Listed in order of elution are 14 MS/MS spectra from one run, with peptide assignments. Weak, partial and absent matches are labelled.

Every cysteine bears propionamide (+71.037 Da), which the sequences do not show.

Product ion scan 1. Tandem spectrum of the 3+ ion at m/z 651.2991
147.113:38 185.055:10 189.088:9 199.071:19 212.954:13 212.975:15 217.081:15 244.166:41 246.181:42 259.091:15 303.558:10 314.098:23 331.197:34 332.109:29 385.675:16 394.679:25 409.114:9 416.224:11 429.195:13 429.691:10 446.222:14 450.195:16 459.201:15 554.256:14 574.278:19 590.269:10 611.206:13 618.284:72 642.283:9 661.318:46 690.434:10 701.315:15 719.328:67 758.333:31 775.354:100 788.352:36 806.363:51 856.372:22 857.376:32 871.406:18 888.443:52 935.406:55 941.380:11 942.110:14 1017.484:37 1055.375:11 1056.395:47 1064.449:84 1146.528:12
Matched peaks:
y1 +K 147.11
y2 +P 244.17
y3 +S 331.20
y4 +D 446.22
y5 +Q 574.28
y6 +S 661.32
y7 +N 775.35
y8 +L 888.44
y9 +E 1017.48
y10 +E 1146.53
b4 416.22
b6 +SD 618.28
b7 +T 719.33
b8 +S 806.36
b9 +E 935.41
b10 +E 1064.45
y4-NH3 429.20
y7-NH3 758.33
b7-H2O 701.32
b8-H2O 788.35
b8-H2O^2 394.68
b9-H2O^2 459.20
int(TS) 189.09
int(DT-H2O) 199.07
int(DT) 217.08
int(EE) 259.09
Matches:
* RTASSDTSEELNSQDSPK [confident]
Precursor mass error: -0.6 ppm; Cleavage: one end was not made by the enzyme; Residues whose order the peaks leave open: R1-S4, S5-D6

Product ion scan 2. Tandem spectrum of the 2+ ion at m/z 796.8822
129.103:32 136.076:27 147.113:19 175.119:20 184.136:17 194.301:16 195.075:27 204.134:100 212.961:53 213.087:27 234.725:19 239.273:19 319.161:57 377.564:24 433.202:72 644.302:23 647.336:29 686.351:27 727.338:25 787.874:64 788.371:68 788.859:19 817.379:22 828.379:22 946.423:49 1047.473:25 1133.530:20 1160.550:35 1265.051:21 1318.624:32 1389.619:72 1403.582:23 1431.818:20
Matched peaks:
y1 +K 147.11
y2 +G 204.13
y3 +N[Deamidated] 319.16
y4 +N 433.20
y6 +TI 647.34
b6 686.35
b7 +M 817.38
b8 +E 946.42
b9 +T 1047.47
b10 +I 1160.55
b12 +NN[Deamidated] 1389.62
y1-H2O 129.10
parent-H2O^2 787.87
parent-NH3^2 788.37
Matches:
* RDEIATMETINN[Deamidated]GK [confident]
Precursor mass error: -0.8 ppm; Residues whose order the peaks leave open: R1-T6

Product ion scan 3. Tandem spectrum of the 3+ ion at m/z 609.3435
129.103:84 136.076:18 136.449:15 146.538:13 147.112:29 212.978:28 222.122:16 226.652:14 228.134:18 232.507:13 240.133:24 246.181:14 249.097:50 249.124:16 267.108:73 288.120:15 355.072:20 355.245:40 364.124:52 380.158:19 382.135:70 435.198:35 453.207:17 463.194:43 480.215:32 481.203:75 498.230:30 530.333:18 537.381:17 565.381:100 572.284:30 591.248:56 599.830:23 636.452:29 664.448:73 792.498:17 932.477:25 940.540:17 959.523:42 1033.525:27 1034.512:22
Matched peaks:
y1 +K 147.11
y2 +V 246.18
y5 +ANV 530.33
y9 932.48
y10 +T 1033.53
b3 +RVV 355.25
b4^2 +P 226.65
b5 +L 565.38
b6 +V 664.45
b7 +Q 792.50
y1-H2O 129.10
y11-H2O^2 572.28
a6 636.45
int(TGE) 288.12
Matches:
* RVVPLVQTGETDANVVK isolated at M+1 [confident]
Residues whose order the peaks leave open: R1-V3, G9-D12, A13-V15

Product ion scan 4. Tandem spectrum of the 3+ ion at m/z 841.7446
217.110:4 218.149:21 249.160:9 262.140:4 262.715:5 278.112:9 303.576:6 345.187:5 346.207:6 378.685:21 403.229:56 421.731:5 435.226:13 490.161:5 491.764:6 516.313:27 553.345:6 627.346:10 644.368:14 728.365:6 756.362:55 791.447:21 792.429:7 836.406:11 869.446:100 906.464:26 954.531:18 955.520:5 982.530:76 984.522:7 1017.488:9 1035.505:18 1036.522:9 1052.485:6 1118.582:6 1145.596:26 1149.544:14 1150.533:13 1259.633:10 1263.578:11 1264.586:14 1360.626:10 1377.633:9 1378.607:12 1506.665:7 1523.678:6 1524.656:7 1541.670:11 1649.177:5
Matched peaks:
y2 +AK 218.15
y3 +Q 346.21
y4 +G 403.23
y5 +I 516.31
y6 +Q 644.37
y7 +F 791.45
y8 +D 906.46
y9 +E 1035.51
y10 +N[Deamidated] 1150.53
y11 +N 1264.59
y12 +N 1378.61
y13 +Y 1541.67
b3 +TSR 345.19
b7 756.36
b7^2 378.69
b8 +I 869.45
b8^2 435.23
b9 +I 982.53
b9^2 491.76
b10 +Y 1145.60
b11 +N 1259.63
y6-NH3 627.35
y9-H2O 1017.49
y12-H2O 1360.63
y13-H2O 1523.68
y13-NH3 1524.66
b18-NH3^2 1052.49
a7 728.37
a9 954.53
int(YN) 278.11
Matches:
* TSRPENAIIYNNN[Deamidated]EDFQIGQAK [leaning]
* TSRPENAIIYNNNEDFQIGQAK isolated at M+1 [doubtful]
* TSRPENAIIYNN[Deamidated]NEDFQIGQAK [doubtful]

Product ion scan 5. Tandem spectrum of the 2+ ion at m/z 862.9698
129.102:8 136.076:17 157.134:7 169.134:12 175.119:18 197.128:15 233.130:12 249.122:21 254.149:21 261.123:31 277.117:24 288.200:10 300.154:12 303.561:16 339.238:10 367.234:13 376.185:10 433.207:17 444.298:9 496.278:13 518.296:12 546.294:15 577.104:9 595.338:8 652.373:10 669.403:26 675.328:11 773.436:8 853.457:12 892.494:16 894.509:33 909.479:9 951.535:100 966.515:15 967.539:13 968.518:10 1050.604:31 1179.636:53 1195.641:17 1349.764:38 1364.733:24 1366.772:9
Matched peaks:
y1 +R 175.12
y2 +L 288.20
y4 +GV 444.30
y6 +PQ 669.40
y8 +PQ 894.51
y9 +G 951.54
y10 +V 1050.60
y11 +E 1179.64
y13 +GI 1349.76
b2 +YP[Oxidation] 277.12
b3 +V 376.19
b4 +G 433.21
b5 +I 546.29
b6 +E 675.33
y6-NH3 652.37
a2 249.12
a5 518.30
int(VGP) 254.15
int(GIE) 300.15
imm(Y) 136.08
Matches:
* YP[Oxidation]VGIEVGPQPQGVLR [tentative]

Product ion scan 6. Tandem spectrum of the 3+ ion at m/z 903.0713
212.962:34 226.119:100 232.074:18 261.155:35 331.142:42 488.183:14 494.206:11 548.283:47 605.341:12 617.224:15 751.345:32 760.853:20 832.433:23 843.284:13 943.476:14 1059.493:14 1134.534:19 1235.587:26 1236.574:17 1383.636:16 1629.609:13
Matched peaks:
y2 +NK 261.16
y4 +CI 548.28
y7 +NGL 832.43
y9 +CQ 1134.53
y10 +T 1235.59
b2 +GC 232.07
b3 +V 331.14
b4 +Y 494.21
int(PTCD) 488.18
int(PTCDE) 617.22
Matches:
* GCVYPTCDETLFTCQNGLCINK isolated at M+1 [fairly confident]
Residues whose order the peaks leave open: G1-C2, P5-F12, C14-Q15, N16-L18, C19-I20, N21-K22

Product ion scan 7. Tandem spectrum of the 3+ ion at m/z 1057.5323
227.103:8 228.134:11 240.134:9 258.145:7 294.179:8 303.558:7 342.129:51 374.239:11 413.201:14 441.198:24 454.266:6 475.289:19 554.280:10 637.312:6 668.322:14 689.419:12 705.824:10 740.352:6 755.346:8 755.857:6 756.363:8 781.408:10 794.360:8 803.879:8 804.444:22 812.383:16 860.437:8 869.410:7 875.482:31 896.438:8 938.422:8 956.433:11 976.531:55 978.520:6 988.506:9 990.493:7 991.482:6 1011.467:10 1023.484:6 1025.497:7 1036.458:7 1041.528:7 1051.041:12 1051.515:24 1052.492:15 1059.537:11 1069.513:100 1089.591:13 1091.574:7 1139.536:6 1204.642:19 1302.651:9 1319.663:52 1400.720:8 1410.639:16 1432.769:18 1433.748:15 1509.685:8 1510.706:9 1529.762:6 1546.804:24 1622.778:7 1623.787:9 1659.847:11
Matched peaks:
y3 +NLK 374.24
y4 +T 475.29
y6 +TL 689.42
y7 +D 804.44
y8 +A 875.48
y9 +T 976.53
y11 +DL 1204.64
y12 +D 1319.66
y13 +L 1432.77
y14 +N 1546.80
b2 +KE 258.15
b4 +PV 454.27
b7 +GND 740.35
b8 +E 869.41
b9 +S 956.43
b10 +I 1069.51
b13 +PED 1410.64
b13^2 705.82
b14 +V 1509.69
b14^2 755.35
b15 +L 1622.78
y12-NH3 1302.65
y14-NH3 1529.76
y19-H2O^2 1041.53
b2-H2O 240.13
b9-H2O 938.42
b10-H2O 1051.52
b10-NH3 1052.49
int(EP) 227.10
int(LN) 228.13
int(PED) 342.13
int(PEDV) 441.20
int(PEDVL) 554.28
int(PEDVLN) 668.32
b15 13C 1623.79
Matches:
* KEPVGNDESIPEDVLNLDDLTADTLTNLK isolated at M+2 [confident]
Residues whose order the peaks leave open: K1-E2, P3-V4, G5-D7, P11-D13, D19-L20, T24-L25, N27-K29

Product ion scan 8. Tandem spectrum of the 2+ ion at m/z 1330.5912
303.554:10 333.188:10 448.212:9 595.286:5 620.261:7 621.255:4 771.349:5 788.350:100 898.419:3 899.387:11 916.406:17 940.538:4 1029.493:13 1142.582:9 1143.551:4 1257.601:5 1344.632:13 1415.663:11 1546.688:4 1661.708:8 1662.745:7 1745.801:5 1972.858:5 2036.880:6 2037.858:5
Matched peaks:
y3 +SAR 333.19
y4 +D 448.21
y6 +GD 620.26
y8 +PA 788.35
y9 +Q 916.41
y10 +L 1029.49
y11 +L 1142.58
y12 +D 1257.60
y13 +S 1344.63
y14 +A 1415.66
y19 2036.88
y9-NH3 899.39
Matches:
* MFSSGIDLM[Oxidation]DMASDLLQPAGDDSAR isolated at M+1 [leaning]
* MFSSGIDLMDM[Oxidation]ASDLLQPAGDDSAR isolated at M+1 [doubtful]
* M[Oxidation]FSSGIDLMDMASDLLQPAGDDSAR isolated at M+1 [doubtful]

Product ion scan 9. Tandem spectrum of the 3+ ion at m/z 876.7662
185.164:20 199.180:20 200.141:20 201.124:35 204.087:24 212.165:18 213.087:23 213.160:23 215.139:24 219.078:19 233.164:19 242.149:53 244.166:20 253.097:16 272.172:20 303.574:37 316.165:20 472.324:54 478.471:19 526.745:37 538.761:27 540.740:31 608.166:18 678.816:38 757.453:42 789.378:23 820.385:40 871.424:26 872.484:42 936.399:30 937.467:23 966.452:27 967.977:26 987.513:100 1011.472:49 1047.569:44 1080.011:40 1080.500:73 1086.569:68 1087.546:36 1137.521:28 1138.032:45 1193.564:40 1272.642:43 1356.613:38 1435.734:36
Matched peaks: -
Matches: no confident match

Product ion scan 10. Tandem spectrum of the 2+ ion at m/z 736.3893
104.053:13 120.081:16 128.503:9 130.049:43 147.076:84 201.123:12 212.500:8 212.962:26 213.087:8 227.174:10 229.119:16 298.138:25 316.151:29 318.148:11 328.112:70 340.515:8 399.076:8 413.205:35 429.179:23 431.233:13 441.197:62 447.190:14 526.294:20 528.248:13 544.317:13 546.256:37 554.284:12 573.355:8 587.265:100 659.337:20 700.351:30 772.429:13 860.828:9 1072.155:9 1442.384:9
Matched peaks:
y1 +Q 147.08
y5 587.27
y6 +L 700.35
b2 +DL 229.12
b3 +S 316.15
b4 +M 447.19
b5 +V 546.26
b6 +I 659.34
b7 +L 772.43
y1-NH3 130.05
b3-H2O 298.14
b4-H2O 429.18
b5-H2O 528.25
a2 201.12
int(PD) 213.09
int(IL) 227.17
int(SMV) 318.15
int(PDD) 328.11
int(LSMV) 431.23
int(LPDD) 441.20
imm(M) 104.05
Matches:
* DLSMVILLPDDIQ [confident]
Precursor mass error: +0.0 ppm; Cleavage: one end was not made by the enzyme; Residues whose order the peaks leave open: D1-L2, P9-I12

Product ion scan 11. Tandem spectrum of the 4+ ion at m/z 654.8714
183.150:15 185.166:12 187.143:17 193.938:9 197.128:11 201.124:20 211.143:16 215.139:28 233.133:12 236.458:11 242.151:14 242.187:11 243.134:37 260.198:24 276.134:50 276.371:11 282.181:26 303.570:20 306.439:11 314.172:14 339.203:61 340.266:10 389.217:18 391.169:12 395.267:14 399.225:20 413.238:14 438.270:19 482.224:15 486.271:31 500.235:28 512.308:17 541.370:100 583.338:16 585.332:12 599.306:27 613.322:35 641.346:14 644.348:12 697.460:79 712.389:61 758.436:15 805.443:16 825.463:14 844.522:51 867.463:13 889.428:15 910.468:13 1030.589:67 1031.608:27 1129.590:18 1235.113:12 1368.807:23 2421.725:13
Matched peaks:
y2 +LK 260.20
y3^2 +I 187.14
y5 +PA 541.37
y7 +GV 697.46
y8 +F 844.52
y9 +W 1030.59
y12 +PLQ 1368.81
y13^2 +F 758.44
b2 +LE 243.13
b3 +A 314.17
b5 +AD 500.24
b6 +L 613.32
b7 +V 712.39
b8 +I 825.46
y2-H2O 242.19
b5-H2O 482.22
a2 215.14
int(PL-CO) 183.15
int(VP) 197.13
int(PL) 211.14
int(LQ) 242.15
int(FQ) 276.13
int(PAI) 282.18
int(PLQ) 339.20
int(IFQ) 389.22
int(PAIL) 395.27
int(ADLV) 399.23
int(QFPL) 486.27
Matches:
* LEAADLVIFQFPLQWFGVPAILK isolated at M+1 [confident]
Residues whose order the peaks leave open: L1-E2, A4-D5, F9-Q10, P12-Q14, G17-V18, P19-A20, L22-K23

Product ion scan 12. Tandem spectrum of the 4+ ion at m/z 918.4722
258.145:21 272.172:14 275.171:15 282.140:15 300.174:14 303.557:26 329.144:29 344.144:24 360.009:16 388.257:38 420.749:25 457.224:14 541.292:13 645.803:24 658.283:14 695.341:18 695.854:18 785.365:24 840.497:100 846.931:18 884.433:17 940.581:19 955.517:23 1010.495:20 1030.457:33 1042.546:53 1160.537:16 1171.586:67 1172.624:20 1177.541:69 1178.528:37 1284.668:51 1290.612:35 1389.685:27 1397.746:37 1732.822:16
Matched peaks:
y2 +QK 275.17
y3 +I 388.26
y7 840.50
y7^2 420.75
y8 +D 955.52
y9 +S 1042.55
y10 +E 1171.59
y11 +L 1284.67
y12 +I 1397.75
b2 +WL 300.17
b9 1030.46
b10 +F 1177.54
b11 +L 1290.61
b12 +V 1389.69
b15 +VDE 1732.82
y2-NH3 258.15
a2 272.17
int(VDGG) 329.14
int(VDE) 344.14
Matches:
* WLLENMDGAFLVVDEIVDGGVILESDPQQVIQK isolated at M+1 [fairly confident]
Residues whose order the peaks leave open: W1-L2, L3-A9, V13-E15, I16-V21, P27-V30, Q32-K33

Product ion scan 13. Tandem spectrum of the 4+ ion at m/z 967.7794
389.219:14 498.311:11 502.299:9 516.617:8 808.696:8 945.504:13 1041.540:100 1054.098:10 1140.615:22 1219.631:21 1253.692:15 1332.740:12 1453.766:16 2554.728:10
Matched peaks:
y4 498.31
y9 1041.54
y10 +V 1140.62
y11 +L 1253.69
y13 +EA 1453.77
b3 +LQF 389.22
b4 +I 502.30
b10 1219.63
b11 +I 1332.74
Matches:
* LQFILAEEQFILSQVALLEQVEALVPMLDSTHIK isolated at M+2 [leaning]
* LQFILAEEQFILSQ[Deamidated]VALLEQVEALVPMLDSTHIK isolated at M+1 [doubtful]
* LQFILAEEQFILSQVALLEQ[Deamidated]VEALVPMLDSTHIK isolated at M+1 [doubtful]

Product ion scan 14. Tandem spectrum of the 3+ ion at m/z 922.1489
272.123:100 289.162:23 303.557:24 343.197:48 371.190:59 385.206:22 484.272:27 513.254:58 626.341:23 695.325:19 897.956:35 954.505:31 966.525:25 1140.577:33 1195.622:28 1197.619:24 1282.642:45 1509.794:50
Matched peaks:
y3 +GGR 289.16
y5 +SH 513.25
y6 +L 626.34
y11 1195.62
y12 +S 1282.64
y14 +NL 1509.79
y17^2 +AN[Deamidated]V 897.96
y18^2 +L 954.51
y22^2 1197.62
b3 +GVD 272.12
b4 +V 371.19
b5 +I 484.27
a4 343.20
Matches:
* GVDVIIEMLAN[Deamidated]VNLSNDLNLLSHGGR [tentative]
* GVDVIIEMLANVN[Deamidated]LSNDLNLLSHGGR [doubtful]

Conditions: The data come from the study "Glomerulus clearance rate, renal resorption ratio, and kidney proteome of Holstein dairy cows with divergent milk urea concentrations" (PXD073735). The sample originates from Bos taurus. Proteins were cut into peptides with trypsin. Instrument used: Q Exactive HF.